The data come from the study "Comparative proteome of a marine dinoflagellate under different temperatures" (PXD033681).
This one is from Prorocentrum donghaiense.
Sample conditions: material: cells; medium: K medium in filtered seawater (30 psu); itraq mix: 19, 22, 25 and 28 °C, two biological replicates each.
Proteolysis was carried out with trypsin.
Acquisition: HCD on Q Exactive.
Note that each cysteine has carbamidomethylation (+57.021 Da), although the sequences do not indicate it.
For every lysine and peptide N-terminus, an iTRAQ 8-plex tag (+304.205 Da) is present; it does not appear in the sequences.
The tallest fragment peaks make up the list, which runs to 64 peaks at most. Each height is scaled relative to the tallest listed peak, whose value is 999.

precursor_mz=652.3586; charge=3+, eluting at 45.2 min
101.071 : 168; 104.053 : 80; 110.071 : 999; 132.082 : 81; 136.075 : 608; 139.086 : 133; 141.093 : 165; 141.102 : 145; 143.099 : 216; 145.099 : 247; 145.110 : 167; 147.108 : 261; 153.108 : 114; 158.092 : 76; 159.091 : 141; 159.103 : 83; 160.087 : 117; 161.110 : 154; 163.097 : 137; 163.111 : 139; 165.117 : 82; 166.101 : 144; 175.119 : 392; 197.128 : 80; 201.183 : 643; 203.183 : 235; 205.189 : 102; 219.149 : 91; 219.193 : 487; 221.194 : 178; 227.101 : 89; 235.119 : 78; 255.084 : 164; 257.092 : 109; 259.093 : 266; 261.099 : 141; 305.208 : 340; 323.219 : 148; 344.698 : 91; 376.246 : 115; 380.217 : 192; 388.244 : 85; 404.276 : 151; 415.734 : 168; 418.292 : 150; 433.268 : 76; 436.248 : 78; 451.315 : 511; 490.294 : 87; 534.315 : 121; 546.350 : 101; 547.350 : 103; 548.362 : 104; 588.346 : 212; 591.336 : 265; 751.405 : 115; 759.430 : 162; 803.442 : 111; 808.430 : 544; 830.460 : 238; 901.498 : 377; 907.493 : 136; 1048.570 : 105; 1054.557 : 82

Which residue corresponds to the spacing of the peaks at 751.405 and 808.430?
Delta = 57.025; match: glycine (G) (residue mass 57.021).

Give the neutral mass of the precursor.
1954.054 Da, i.e. (m/z − 1.00728) × 3.

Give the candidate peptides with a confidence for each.
TQGPAAAFVGYGGVTVR (0.99)

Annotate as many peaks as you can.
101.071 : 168 [imm(Q)]; 104.053 : 80 [?]; 110.071 : 999 [?]; 132.082 : 81 [?]; 136.075 : 608 [imm(Y)]; 139.086 : 133 [?]; 141.093 : 165 [?]; 141.102 : 145 [?]; 143.099 : 216 [?]; 145.099 : 247 [?]; 145.110 : 167 [?]; 147.108 : 261 [?]; 153.108 : 114 [?]; 158.092 : 76 [y_1-NH3]; 159.091 : 141 [?]; 159.103 : 83 [?]; 160.087 : 117 [?]; 161.110 : 154 [?]; 163.097 : 137 [?]; 163.111 : 139 [?]; 165.117 : 82 [?]; 166.101 : 144 [?]; 175.119 : 392 [y_1]; 197.128 : 80 [?]; 201.183 : 643 [?]; 203.183 : 235 [?]; 205.189 : 102 [?]; 219.149 : 91 [?]; 219.193 : 487 [?]; 221.194 : 178 [?]; 227.101 : 89 [?]; 235.119 : 78 [?]; 255.084 : 164 [?]; 257.092 : 109 [?]; 259.093 : 266 [?]; 261.099 : 141 [?]; 305.208 : 340 [cleaved tag]; 323.219 : 148 [?]; 344.698 : 91 [?]; 376.246 : 115 [?]; 380.217 : 192 [?]; 388.244 : 85 [?]; 404.276 : 151 [?]; 415.734 : 168 [?]; 418.292 : 150 [?]; 433.268 : 76 [?]; 436.248 : 78 [?]; 451.315 : 511 [?]; 490.294 : 87 [?]; 534.315 : 121 [b_2]; 546.350 : 101 [?]; 547.350 : 103 [?]; 548.362 : 104 [?]; 588.346 : 212 [y_6]; 591.336 : 265 [b_3]; 751.405 : 115 [y_7]; 759.430 : 162 [b_5]; 803.442 : 111 [?]; 808.430 : 544 [y_8]; 830.460 : 238 [b_6]; 901.498 : 377 [b_7]; 907.493 : 136 [y_9]; 1048.570 : 105 [b_8]; 1054.557 : 82 [y_10]

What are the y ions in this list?
y1, y6, y7, y8, y9 and y10.

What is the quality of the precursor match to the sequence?
Calculation gives m/z 652.3599, hence an error of -2.0 ppm.